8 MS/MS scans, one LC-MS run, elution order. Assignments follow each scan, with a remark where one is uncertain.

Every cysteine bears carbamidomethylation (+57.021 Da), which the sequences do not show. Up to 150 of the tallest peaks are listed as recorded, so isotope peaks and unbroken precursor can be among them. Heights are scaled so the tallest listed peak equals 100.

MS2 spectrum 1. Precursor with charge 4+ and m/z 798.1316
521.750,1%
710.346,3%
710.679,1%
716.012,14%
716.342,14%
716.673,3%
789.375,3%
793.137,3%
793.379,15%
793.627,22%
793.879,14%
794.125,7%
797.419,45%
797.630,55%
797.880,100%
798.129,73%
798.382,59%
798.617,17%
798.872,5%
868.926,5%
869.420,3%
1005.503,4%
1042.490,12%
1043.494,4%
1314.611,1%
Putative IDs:
* SRGEGHRDICLIPSSAHGTNPATAHMAGMR isolated at M+2 0.60
Peak annotations: p++++ isotope = 797.880 | p++++ 2nd isotope = 798.129 | p++++ 3rd isotope = 798.382 | p++++ = 797.630 | p-NH3++++ isotope = 793.627 | p-NH3++++ = 793.379 | b20+++ = 716.012 | b20+++ isotope = 716.342 | p-NH3++++ 2nd isotope = 793.879 | y10 = 1042.490 | p-NH3++++ 3rd isotope = 794.125 | b16++ = 868.926 | y10 isotope = 1043.494 | p-H2O++++ = 793.137 | b20+++ 2nd isotope = 716.673 | b16++ isotope = 869.420 | y13 = 1314.611 | y10++ = 521.750

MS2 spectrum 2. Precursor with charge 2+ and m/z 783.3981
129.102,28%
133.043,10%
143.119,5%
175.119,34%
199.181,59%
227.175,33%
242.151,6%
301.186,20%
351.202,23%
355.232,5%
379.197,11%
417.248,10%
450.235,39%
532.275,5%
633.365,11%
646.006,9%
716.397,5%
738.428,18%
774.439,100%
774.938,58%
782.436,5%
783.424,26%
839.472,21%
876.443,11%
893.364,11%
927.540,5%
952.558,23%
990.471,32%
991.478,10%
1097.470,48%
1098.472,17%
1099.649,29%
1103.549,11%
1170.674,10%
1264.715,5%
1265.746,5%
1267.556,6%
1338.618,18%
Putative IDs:
* LLAGLGFTNEQMDR isolated at M+1 0.85
Elemental formula: C67H109N19O22S; Intensity explained: 30%; Order taken from the database: G6-F7, T8-D13
Peak annotations: a2 = 199.181 | y9 = 1097.470 | y1 = 175.119 | b2 = 227.175 | y12 = 1338.618 | y9 isotope = 1098.472 | y7 = 893.364 | y11 = 1267.556 | int(LAG) = 242.151 | b4 = 355.232

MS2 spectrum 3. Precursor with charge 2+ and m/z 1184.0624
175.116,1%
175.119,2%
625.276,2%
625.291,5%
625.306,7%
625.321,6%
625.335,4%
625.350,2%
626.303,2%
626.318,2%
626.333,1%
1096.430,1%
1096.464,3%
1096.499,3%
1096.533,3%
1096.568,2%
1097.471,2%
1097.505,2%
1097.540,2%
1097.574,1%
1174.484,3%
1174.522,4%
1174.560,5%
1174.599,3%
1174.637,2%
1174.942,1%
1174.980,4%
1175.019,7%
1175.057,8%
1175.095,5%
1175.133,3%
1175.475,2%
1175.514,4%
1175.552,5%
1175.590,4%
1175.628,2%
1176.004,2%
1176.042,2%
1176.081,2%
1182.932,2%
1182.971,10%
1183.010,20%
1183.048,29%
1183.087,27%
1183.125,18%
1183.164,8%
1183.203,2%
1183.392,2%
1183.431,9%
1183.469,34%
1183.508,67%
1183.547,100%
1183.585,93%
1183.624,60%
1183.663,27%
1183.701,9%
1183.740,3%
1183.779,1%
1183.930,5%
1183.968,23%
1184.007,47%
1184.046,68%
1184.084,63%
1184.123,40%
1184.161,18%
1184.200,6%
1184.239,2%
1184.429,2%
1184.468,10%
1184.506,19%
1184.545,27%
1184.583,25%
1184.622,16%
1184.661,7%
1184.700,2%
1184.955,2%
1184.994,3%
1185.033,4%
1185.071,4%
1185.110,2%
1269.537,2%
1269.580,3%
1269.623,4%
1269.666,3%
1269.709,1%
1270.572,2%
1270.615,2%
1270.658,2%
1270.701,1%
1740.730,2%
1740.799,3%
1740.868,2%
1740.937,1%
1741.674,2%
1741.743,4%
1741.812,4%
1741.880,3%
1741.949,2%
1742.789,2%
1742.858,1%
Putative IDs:
* RAVVCNIGHFDNEIDTAFMR isolated at M+2 0.60
Peak annotations: p++ = 1183.048 | y5 = 625.306 | p-NH3++ = 1174.560 | b11 = 1269.623 | y9 = 1096.499 | b15 = 1740.799 | y1 = 175.119

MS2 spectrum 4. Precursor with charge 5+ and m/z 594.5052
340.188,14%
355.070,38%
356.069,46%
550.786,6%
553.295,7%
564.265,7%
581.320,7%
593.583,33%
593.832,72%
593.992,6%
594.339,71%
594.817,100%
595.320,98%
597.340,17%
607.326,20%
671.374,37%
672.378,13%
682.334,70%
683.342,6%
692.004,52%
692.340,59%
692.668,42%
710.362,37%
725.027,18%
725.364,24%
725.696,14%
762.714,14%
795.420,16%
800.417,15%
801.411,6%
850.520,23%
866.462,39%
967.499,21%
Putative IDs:
* VQDPLEIVGLRETSTTTCTGVEMFRK isolated at M+1 0.45
* VQDPLEIVGLRDTTTTTCTGVEMFRK isolated at M+1 0.45
Peak annotations (first sequence): b6 = 682.334 | y18+++ isotope = 692.340 | y18+++ = 692.004 | y5 = 710.362 | y19+++ isotope = 725.364 | y8 = 967.499 | y19+++ = 725.027 | b7 = 795.420 | y19+++ 2nd isotope = 725.696 | y20+++ = 762.714 | int(PLE) = 340.188 | y4 = 581.320 | y9++ = 564.265 | b5 = 553.295 | b6 isotope = 683.342

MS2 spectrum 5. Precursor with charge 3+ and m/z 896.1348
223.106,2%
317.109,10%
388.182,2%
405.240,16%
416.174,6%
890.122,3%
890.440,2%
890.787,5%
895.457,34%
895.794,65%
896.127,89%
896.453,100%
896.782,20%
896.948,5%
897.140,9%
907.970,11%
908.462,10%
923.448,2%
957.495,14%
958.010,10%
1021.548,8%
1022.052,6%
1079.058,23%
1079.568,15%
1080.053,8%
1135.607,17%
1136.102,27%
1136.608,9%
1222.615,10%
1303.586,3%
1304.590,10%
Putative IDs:
* DSNVLDKVALVYGQMNEPPGNRLR isolated at M+1 0.90
Elemental formula: C115H189N35O37S; Intensity explained: 80%; Order taken from the database: D1-N3, A9-E17, P18-R24
Peak annotations: p+++ 2nd isotope = 896.453 | p+++ isotope = 896.127 | p+++ = 895.794 | y20++ isotope = 1136.102 | y19++ = 1079.058 | p+++ 3rd isotope = 896.782 | y20++ = 1135.607 | y7++ = 405.240 | y19++ isotope = 1079.568 | y17++ = 957.495 | y16++ = 907.970 | b3 = 317.109 | y20++ 2nd isotope = 1136.608 | y18++ = 1021.548 | y18++ isotope = 1022.052 | b4 = 416.174 | p-NH3+++ = 890.122 | a4 = 388.182

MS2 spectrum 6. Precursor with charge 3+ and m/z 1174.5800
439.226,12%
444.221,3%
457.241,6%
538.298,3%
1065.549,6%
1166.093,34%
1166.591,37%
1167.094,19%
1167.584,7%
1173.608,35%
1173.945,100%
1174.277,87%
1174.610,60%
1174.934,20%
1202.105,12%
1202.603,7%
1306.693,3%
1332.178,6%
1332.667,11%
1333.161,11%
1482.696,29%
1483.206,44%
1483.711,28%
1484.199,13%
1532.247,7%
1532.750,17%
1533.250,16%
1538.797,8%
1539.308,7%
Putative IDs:
* GLNTAVGDEGGFAPNLASNEDALGAIAEAVEKAGYK isolated at M+2 0.60
Peak annotations: y30++ isotope = 1483.206 | y23++ isotope = 1166.591 | y23++ = 1166.093 | y30++ = 1482.696 | y30++ 2nd isotope = 1483.711 | y23++ 2nd isotope = 1167.094 | b32-H2O++ = 1532.750 | b32-H2O++ isotope = 1533.250 | b5-H2O = 439.226 | y31++ = 1532.247 | y27++ = 1332.178 | y10 = 1065.549 | b5 = 457.241 | b6-H2O = 538.298 | y13 = 1306.693

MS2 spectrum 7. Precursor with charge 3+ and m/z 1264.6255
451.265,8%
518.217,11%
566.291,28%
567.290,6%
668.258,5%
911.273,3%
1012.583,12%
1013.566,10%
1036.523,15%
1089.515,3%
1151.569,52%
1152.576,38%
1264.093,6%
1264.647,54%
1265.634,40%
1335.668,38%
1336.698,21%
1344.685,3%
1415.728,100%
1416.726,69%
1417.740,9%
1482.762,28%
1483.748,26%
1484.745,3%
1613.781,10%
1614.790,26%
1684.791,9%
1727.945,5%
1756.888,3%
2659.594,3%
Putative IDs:
* ALTLGDRATISNMAPEYGATAAMFAIDQQTIDYLR isolated at M+3 0.90
Elemental formula: C165H262N44O54S2; Intensity explained: 69%; Order taken from the database: A1-I10, S11-M13, P15-A22, A25-I26, Q28-I31, Y33-R35
Peak annotations: b14 = 1415.728 | b14 isotope = 1416.726 | y9 = 1151.569 | y9 isotope = 1152.576 | y11 = 1335.668 | y12 = 1482.762 | y4 = 566.291 | y13 isotope = 1614.790 | y8 = 1036.523 | b10 = 1012.583 | y13 = 1613.781 | b14 2nd isotope = 1417.740 | y3 = 451.265 | y4 isotope = 567.290 | b13 = 1344.685

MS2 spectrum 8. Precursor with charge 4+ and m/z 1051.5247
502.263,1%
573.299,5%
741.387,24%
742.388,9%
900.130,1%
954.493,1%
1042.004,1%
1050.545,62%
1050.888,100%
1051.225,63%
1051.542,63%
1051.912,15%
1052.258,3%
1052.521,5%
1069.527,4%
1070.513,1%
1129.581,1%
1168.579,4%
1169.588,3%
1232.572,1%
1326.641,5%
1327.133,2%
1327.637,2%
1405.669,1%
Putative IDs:
* VVYASALNGIAGLDHTAMAEDMTPLYQSIVDNVPAPSVDR isolated at M+2 0.50
* VVYASALN[+0.9840]GIAGLDHTAMAEDMTPLYQSIVDNVPAPSVDR isolated at M+1 0.10
Peak annotations (first sequence): y7 = 741.387 | y7 isotope = 742.388 | y5 = 573.299 | y11 = 1168.579 | y10 = 1069.527 | y11 isotope = 1169.588 | b5-H2O = 502.263 | y9 = 954.493 | b21-NH3++ = 1042.004

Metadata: Sample origin: Pseudomonas putida KT2440. Conditions of this sample: strain: PaW85 (KT2440 isogenic); material: whole cells; genotype: truA deletion; medium: M9 glucose + casamino acids; time: mid-log phase. Digest: trypsin. Which instrument? LTQ Orbitrap XL.